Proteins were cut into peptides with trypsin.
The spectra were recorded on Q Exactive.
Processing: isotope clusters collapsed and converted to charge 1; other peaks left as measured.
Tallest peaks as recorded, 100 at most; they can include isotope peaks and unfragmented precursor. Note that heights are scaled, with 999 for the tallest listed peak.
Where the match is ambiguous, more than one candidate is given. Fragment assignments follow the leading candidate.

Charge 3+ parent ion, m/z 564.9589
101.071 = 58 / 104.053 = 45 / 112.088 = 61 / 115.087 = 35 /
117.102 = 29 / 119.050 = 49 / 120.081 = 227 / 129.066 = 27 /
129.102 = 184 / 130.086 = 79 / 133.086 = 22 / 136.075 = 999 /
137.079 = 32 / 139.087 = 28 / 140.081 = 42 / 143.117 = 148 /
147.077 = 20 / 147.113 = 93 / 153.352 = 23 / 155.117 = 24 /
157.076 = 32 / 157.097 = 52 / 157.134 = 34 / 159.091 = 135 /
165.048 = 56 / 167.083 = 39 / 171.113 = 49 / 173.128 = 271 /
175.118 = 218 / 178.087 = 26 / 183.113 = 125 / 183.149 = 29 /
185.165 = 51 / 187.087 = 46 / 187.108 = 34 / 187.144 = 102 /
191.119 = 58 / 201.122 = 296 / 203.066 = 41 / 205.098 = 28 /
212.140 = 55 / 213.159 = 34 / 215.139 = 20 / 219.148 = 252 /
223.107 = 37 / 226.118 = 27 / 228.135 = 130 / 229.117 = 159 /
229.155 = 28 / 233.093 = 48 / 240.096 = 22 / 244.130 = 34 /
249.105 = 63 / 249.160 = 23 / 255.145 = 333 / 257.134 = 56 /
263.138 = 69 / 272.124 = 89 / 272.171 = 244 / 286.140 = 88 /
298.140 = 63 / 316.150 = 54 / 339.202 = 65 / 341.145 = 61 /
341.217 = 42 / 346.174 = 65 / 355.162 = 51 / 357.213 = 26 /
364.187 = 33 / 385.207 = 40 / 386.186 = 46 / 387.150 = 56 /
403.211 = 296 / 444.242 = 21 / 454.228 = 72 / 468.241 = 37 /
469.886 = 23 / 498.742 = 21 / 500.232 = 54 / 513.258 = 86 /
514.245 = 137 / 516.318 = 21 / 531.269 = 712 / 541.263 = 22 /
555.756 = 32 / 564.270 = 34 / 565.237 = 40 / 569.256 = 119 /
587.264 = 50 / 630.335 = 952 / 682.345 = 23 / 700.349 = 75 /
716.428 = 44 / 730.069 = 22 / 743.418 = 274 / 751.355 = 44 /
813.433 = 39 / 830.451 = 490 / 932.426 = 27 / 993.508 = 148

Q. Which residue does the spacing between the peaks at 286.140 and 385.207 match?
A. The residue mass of valine (V) is 99.068, which matches the gap of 99.067.

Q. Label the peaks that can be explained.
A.
ion	m/z
y1 +R	175.118
y2 +P	272.171
y3 +M	403.211
y4 +Q	531.269
y5 +V	630.335
y6 +I	743.418
y7 +S	830.451
y8 +Y	993.508
b2 +LD	229.117
b3 +G	286.140
b4 +V	385.207
b5 +D	500.232
b6 +S	587.264
b7 +L	700.349
y2-NH3	255.145
y3-NH3	386.186
y4-H2O	513.258
y4-NH3	514.245
y7-NH3	813.433
b6-H2O	569.256
b9-H2O	932.426
a2	201.122
a4	357.213
internal GV-CO	129.102
internal GV	157.097
internal IV-CO	185.165
internal DS	203.066
internal IV	213.159
internal VQ	228.135
internal DGV	272.124
internal DSL-H2O	298.140
internal DSL	316.150
internal IVQ	341.217
internal SLY-H2O	346.174
internal SLY	364.187
internal DGVD	387.150
imm Q	101.071
imm M	104.053
imm R-NH3	112.088
imm Y	136.075
imm Y iso1	137.079

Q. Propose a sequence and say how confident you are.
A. LDGVDSLYSIVQMPR, 0.99

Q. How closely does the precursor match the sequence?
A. -0.2 ppm, based on a calculated m/z of 564.9590.